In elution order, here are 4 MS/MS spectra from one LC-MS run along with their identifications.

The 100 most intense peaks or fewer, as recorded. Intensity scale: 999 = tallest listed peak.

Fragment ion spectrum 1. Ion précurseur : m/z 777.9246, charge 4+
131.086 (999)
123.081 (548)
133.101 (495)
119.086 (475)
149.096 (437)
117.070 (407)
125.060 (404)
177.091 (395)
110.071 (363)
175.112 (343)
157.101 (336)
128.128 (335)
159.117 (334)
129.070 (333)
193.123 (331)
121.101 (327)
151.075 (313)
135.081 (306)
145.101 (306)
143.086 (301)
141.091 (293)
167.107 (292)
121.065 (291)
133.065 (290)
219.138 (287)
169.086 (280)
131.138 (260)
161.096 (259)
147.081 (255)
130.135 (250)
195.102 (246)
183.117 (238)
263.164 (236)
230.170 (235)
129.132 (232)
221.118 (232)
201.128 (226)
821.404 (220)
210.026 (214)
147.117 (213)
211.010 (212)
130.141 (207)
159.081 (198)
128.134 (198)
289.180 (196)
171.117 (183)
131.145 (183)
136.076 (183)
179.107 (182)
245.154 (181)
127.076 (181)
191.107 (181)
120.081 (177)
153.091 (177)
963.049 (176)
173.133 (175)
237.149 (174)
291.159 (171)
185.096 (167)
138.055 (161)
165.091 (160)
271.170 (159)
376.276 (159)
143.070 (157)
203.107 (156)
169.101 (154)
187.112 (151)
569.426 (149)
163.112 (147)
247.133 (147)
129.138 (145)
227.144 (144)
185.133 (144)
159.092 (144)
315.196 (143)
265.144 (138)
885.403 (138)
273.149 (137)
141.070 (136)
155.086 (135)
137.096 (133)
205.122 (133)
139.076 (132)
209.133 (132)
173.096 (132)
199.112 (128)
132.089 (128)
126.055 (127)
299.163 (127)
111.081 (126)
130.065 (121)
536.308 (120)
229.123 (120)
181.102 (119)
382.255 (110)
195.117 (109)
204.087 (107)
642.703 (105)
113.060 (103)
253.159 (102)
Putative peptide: (+229.16)-IIIHGFIDK(+229.16)GEENWLSDM(+15.99)C(+57.02)K(+229.16)
Confidence in the match: 0.90
Other candidates: -
Modified residues: a TMT 6/10/11-plex tag on the N-terminus, a TMT 6/10/11-plex tag on K9, oxidation on M18, carbamidomethylation on C19 and a TMT 6/10/11-plex tag on K20
Precursor error: +9.7 ppm
Intensity explained: 17%
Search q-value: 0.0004
Measured neutral mass: 3107.669 Da
Explained peaks: y1 376.276, y2 536.308, y5 885.403, b3 569.426, b5++ 382.255, b13++ 963.049, y5-CH4SO 821.404, immonium H 110.071, immonium F 120.081, immonium W 159.092, intact tag 230.170, tag reporter 128.128, tag reporter 128.134, tag reporter 129.132, tag reporter 129.138, tag reporter 130.135, tag reporter 130.141, tag reporter 131.138, tag reporter 131.145

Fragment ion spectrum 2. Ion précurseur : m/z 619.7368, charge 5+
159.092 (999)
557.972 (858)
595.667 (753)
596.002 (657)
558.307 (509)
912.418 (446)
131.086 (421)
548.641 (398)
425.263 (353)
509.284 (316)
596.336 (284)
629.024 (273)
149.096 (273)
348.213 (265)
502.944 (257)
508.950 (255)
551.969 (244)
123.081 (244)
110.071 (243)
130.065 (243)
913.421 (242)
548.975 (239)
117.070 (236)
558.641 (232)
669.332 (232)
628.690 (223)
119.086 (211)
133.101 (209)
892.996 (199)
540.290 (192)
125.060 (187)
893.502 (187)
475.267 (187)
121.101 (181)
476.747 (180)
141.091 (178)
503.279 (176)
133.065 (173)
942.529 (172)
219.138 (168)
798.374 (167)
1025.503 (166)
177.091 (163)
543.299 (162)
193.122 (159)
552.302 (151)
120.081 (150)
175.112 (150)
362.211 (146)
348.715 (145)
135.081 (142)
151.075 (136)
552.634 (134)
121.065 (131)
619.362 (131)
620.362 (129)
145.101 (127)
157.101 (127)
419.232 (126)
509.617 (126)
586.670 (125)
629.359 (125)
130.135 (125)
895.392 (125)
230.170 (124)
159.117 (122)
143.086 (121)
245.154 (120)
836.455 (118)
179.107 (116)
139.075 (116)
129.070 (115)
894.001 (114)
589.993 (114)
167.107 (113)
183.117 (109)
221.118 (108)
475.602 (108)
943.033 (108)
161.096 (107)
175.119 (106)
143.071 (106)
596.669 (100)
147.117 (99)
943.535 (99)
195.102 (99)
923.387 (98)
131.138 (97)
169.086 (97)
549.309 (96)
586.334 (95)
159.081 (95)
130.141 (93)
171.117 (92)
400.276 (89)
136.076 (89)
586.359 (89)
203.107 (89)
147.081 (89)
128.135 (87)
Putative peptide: (+229.16)-GIWHNDNK(+229.16)TFLVWINEEDHLR
Confidence in the match: 0.99
Other candidates: -
Modified residues: a TMT 6/10/11-plex tag on the N-terminus and a TMT 6/10/11-plex tag on K8
Precursor error: +9.2 ppm
Intensity explained: 55%
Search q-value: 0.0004
Measured neutral mass: 3093.648 Da
Explained peaks: y1 175.119, y3 425.263, y4 540.290, y5 669.332, y6 798.374, y7 912.418, y8 1025.503, b2 400.276, b3 586.359, b4++ 362.211, b5++ 419.232, b6++ 476.747, b8+++ 475.267, b9+++ 508.950, b10++ 836.455, b10+++ 557.972, b11++ 892.996, b11+++ 595.667, b12++ 942.529, b12+++ 628.690, y7-NH3 895.392, immonium H 110.071, immonium F 120.081, immonium W 159.092, intact tag 230.170, tag reporter 128.135, tag reporter 130.135, tag reporter 130.141, tag reporter 131.138, b8+++ M+1 475.602, b9+++ M+1 509.284, b9+++ M+2 509.617, b10+++ M+1 558.307, b10+++ M+2 558.641, b11+++ M+1 596.002, b11+++ M+2 596.336, b11+++ M+3 596.669, b12+++ M+1 629.024, b12+++ M+2 629.359, b11++ M+1 893.502, b11++ M+2 894.001, y7 M+1 913.421, b12++ M+1 943.033, b12++ M+2 943.535

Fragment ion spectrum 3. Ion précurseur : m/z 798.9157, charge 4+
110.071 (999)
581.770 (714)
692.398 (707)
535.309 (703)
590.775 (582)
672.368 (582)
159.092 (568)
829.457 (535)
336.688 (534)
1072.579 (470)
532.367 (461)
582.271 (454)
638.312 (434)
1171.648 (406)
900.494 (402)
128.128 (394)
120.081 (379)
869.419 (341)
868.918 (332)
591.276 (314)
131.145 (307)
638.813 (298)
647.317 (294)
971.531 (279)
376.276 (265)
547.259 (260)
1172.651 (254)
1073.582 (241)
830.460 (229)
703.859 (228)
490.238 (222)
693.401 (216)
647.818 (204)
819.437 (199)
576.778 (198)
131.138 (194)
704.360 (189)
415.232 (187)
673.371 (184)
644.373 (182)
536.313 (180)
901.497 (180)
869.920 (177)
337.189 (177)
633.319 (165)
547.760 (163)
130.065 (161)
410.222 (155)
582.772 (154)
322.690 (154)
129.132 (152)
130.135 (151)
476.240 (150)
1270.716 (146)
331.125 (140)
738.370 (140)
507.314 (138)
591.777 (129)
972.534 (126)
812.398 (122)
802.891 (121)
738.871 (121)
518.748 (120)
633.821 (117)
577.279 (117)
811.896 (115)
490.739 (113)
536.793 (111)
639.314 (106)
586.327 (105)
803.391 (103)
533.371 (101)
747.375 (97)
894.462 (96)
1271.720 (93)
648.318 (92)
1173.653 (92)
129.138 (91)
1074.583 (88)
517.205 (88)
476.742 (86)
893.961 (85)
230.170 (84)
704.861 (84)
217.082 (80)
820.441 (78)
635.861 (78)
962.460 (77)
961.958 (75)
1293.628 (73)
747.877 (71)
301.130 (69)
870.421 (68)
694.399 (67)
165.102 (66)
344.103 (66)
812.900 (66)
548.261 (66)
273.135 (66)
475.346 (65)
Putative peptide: (+229.16)-TGFHFC(+57.02)GGSLISENWVVTAAHC(+57.02)GVK(+229.16)
Confidence in the match: 0.99
Other candidates: -
Modified residues: a TMT 6/10/11-plex tag on the N-terminus, carbamidomethylation on C6, carbamidomethylation on C22 and a TMT 6/10/11-plex tag on K25
Precursor error: +9.0 ppm
Intensity explained: 94%
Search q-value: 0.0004
Measured neutral mass: 3191.634 Da
Explained peaks: y1 376.276, y2 475.346, y3 532.367, y4 692.398, y5 829.457, y5++ 415.232, y6 900.494, y7 971.531, y8 1072.579, y8++ 536.793, y9 1171.648, y9++ 586.327, y10 1270.716, y10++ 635.861, y14++ 893.961, b3 535.309, b4 672.368, b4++ 336.688, b5 819.437, b5++ 410.222, b6++ 490.238, b7++ 518.748, b8++ 547.259, b9++ 590.775, b10 1293.628, b10++ 647.317, b11++ 703.859, b12++ 747.375, b13++ 811.896, b14++ 868.918, b15++ 961.958, b9-H2O++ 581.770, b10-H2O++ 638.312, b12-H2O++ 738.370, b13-H2O++ 802.891, a3 507.314, a4 644.373, int(SE) 217.082, int(NW-CO) 273.135, int(NW) 301.130, int(SEN) 331.125, int(SENW) 517.205, immonium H 110.071, immonium F 120.081, immonium W 159.092, intact tag 230.170, tag reporter 128.128, tag reporter 129.132, tag reporter 129.138, tag reporter 130.135, tag reporter 131.138, tag reporter 131.145, b4++ M+1 337.189, b6++ M+1 490.739, y3 M+1 533.371, b3 M+1 536.313, b8++ M+1 547.760, b8++ M+2 548.261, b9-H2O++ M+1 582.271, b9-H2O++ M+2 582.772, b9++ M+1 591.276, b9++ M+2 591.777, b10-H2O++ M+1 638.813, b10-H2O++ M+2 639.314, b10++ M+1 647.818, b10++ M+2 648.318, b4 M+1 673.371, y4 M+1 693.401, y4 M+2 694.399, b11++ M+1 704.360, b11++ M+2 704.861, b12-H2O++ M+1 738.871, b12++ M+1 747.877, b13-H2O++ M+1 803.391, b13++ M+1 812.398, b13++ M+2 812.900, b5 M+1 820.441, y5 M+1 830.460, b14++ M+1 869.419, b14++ M+2 869.920, b14++ M+3 870.421, y14++ M+1 894.462, y6 M+1 901.497, b15++ M+1 962.460, y7 M+1 972.534, y8 M+1 1073.582, y8 M+2 1074.583, y9 M+1 1172.651, y9 M+2 1173.653, y10 M+1 1271.720

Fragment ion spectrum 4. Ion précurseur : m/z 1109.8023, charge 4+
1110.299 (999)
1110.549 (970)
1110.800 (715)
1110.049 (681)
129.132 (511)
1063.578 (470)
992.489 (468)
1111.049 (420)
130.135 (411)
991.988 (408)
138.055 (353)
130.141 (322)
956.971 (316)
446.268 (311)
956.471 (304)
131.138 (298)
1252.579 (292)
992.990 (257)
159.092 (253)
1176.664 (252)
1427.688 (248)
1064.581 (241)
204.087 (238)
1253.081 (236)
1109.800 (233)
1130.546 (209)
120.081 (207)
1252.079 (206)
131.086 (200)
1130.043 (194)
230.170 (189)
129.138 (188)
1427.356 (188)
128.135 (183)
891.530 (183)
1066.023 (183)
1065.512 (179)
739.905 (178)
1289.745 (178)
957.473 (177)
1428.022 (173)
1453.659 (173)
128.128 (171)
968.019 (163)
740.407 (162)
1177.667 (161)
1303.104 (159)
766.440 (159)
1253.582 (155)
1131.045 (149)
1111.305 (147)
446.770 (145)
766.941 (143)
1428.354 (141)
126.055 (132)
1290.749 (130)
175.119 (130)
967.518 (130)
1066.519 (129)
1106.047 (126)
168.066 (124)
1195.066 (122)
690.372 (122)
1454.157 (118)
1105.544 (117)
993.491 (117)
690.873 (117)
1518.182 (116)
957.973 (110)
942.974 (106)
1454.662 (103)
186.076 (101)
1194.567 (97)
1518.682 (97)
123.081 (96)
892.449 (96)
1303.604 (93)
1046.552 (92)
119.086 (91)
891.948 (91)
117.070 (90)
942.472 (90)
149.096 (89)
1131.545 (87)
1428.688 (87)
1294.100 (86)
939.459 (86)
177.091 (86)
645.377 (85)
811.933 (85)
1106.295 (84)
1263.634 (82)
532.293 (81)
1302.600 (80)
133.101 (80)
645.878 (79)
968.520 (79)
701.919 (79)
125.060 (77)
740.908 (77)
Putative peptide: (+229.16)-MEYFRPNIVVSGC(+57.02)EAFEEDTWDELLIGDVEMK(+229.16)R
Confidence in the match: 0.99
Other candidates: -
Modified residues: a TMT 6/10/11-plex tag on the N-terminus, carbamidomethylation on C13 and a TMT 6/10/11-plex tag on K32
Precursor error: +5.0 ppm
Intensity explained: 68%
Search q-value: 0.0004
Measured neutral mass: 4435.180 Da
Explained peaks: y1 175.119, y5 891.530, y5++ 446.268, y7 1063.578, y7++ 532.293, y8 1176.664, y9 1289.745, y9++ 645.377, y10++ 701.919, y11++ 766.440, y14++ 967.518, b9++ 690.372, b10++ 739.905, b12++ 811.933, b13++ 891.948, b15++ 991.988, b17++ 1130.043, b18++ 1194.567, b19++ 1252.079, b20++ 1302.600, y7-NH3 1046.552, b5-NH3 939.459, b8-NH3 1263.634, b20-NH3++ 1294.100, p-NH3++++ 1105.544, p++++ 1109.800, immonium F 120.081, immonium W 159.092, intact tag 230.170, tag reporter 128.128, tag reporter 128.135, tag reporter 129.132, tag reporter 129.138, tag reporter 130.135, tag reporter 130.141, tag reporter 131.138, y5++ M+1 446.770, y9++ M+1 645.878, b9++ M+1 690.873, b10++ M+1 740.407, b10++ M+2 740.908, y11++ M+1 766.941, b13++ M+1 892.449, y14++ M+1 968.019, y14++ M+2 968.520, b15++ M+1 992.489, b15++ M+2 992.990, b15++ M+3 993.491, y7 M+1 1064.581, p++++ M+1 1110.049, p++++ M+2 1110.299, p++++ M+3 1110.549, b17++ M+1 1130.546, b17++ M+2 1131.045, b17++ M+3 1131.545, y8 M+1 1177.667, b18++ M+1 1195.066, b19++ M+1 1252.579, b19++ M+2 1253.081, b19++ M+3 1253.582, y9 M+1 1290.749, b20++ M+1 1303.104, b20++ M+2 1303.604

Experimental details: The sample was taken from Mus musculus. Peptides were generated by digestion with trypsin. The mass spectrometer used was Orbitrap Exploris 240, with HCD as the fragmentation method.